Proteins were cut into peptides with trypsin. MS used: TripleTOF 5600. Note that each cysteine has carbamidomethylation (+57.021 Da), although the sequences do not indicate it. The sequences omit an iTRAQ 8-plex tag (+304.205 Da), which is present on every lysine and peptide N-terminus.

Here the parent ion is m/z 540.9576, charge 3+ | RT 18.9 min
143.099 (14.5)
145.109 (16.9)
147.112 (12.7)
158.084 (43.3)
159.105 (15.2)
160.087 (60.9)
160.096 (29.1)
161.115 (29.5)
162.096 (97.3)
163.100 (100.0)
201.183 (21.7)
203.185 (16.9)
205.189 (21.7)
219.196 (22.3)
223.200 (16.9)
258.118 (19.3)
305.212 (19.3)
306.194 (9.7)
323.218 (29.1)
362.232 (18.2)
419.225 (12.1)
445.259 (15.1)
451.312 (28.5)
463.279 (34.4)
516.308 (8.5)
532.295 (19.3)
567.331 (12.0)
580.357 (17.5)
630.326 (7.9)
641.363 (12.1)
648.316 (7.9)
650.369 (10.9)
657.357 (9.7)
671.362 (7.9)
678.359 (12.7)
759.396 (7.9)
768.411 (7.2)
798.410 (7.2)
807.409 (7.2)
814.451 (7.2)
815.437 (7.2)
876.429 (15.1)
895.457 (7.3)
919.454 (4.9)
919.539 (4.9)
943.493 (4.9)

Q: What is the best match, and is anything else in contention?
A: GTSQESFEK
Match probability: 0.99

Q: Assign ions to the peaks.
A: 305.212 whole tag | 362.232 b1 | 445.259 b2-H2O | 451.312 y1 | 463.279 b2 | 532.295 b3-H2O | 580.357 y2 | 630.326 y8^2 | 650.369 a4 | 678.359 b4 | 807.409 b5 | 814.451 y4 | 876.429 b6-H2O | 943.493 y5